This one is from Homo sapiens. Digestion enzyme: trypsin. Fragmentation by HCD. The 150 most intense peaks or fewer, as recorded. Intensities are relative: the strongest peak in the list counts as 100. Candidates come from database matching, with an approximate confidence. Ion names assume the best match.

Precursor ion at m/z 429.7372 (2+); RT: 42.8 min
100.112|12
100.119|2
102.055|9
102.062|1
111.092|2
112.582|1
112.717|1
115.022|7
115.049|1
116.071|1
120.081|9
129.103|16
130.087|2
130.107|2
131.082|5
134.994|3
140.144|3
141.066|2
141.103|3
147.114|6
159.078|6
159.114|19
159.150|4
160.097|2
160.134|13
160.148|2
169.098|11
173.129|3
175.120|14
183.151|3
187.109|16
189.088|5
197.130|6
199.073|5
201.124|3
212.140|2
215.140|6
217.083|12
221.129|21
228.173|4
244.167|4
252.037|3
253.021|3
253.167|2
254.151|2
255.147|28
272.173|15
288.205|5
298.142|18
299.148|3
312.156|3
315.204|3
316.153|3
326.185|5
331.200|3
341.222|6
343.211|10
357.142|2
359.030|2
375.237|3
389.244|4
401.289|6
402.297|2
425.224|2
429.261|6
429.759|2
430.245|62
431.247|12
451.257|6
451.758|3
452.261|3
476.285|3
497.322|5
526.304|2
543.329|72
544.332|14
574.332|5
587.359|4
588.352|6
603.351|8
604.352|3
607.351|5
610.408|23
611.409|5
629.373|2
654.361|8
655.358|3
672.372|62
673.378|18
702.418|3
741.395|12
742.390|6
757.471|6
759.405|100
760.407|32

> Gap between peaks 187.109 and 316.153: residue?
Gap: 129.044 | Match: glutamate (E) | Residue mass: 129.043

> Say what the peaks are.
175.120  y1 +R
272.173  y2 +P
343.211  y3 +A
543.329  y5 +LS
672.372  y6 +E
759.405  y7 +S
187.109  b2 +VS
316.153  b3 +E
255.147  y2-NH3
326.185  y3-NH3
526.304  y5-NH3
654.361  y6-H2O
741.395  y7-H2O
169.098  b2-H2O
298.142  b3-H2O
159.114  a2
131.082  int. SA-CO
141.066  int. SA-H2O
159.078  int. SA
173.129  int. LS-CO
189.088  int. SE-CO
199.073  int. SE-H2O
201.124  int. LS
217.083  int. SE
102.055  E immonium
299.148  b3-H2O M+1
544.332  y5 M+1
655.358  y6-H2O M+1
673.378  y6 M+1
760.407  y7 M+1

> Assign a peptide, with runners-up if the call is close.
VSELSAPR, 0.99

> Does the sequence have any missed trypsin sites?
It has none.

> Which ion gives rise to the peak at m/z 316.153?
The peak at m/z 316.153 is the ion b3, which here means the first 3 residues (VSE), charge 1+.